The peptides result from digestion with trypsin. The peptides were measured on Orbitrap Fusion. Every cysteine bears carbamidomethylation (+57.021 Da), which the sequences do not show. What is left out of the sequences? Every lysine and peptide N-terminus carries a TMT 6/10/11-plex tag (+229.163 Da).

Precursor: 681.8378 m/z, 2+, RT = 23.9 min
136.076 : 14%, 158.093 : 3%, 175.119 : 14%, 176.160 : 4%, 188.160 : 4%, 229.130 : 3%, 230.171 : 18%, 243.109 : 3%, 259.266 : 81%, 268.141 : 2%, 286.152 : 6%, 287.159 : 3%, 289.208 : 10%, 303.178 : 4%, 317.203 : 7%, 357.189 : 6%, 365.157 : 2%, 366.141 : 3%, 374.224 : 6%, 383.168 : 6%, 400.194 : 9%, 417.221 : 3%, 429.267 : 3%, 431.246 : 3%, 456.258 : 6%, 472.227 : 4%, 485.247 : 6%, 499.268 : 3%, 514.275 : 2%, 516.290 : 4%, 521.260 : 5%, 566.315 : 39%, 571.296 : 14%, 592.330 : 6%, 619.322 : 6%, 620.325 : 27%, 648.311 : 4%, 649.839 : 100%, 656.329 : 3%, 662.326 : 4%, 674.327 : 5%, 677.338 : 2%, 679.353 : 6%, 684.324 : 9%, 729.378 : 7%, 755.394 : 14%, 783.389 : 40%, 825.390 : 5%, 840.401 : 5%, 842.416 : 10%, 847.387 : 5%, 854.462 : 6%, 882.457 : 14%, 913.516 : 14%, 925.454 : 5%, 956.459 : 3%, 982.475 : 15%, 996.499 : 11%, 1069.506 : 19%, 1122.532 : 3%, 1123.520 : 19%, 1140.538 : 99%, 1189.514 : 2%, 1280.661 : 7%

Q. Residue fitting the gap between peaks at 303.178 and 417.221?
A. The difference is 114.043, which corresponds to asparagine (N), residue mass 114.043.

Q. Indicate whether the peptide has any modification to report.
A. Yes: oxidation on M3.

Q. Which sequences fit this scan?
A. SGM(ox)YYVNQR (0.99)

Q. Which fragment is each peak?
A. 136.08 = Y immonium, 158.09 = y1-NH3, 175.12 = y1, 230.17 = intact tag, 286.15 = y2-NH3, 289.21 = a1, 303.18 = y2, 317.20 = b1, 374.22 = b2, 400.19 = y3-NH3, 417.22 = y3, 499.27 = y4-NH3, 516.29 = y4, 521.26 = b3, 620.33 = b4-CH4SO, 649.84 = p-CH4SO++, 656.33 = a4, 662.33 = y5-NH3, 679.35 = y5, 684.32 = b4, 783.39 = b5-CH4SO, 825.39 = y6-NH3, 842.42 = y6, 847.39 = b5, 882.46 = b6-CH4SO, 925.45 = y7-CH4SO, 982.48 = y8-CH4SO, 996.50 = b7-CH4SO

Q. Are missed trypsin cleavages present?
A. It has none.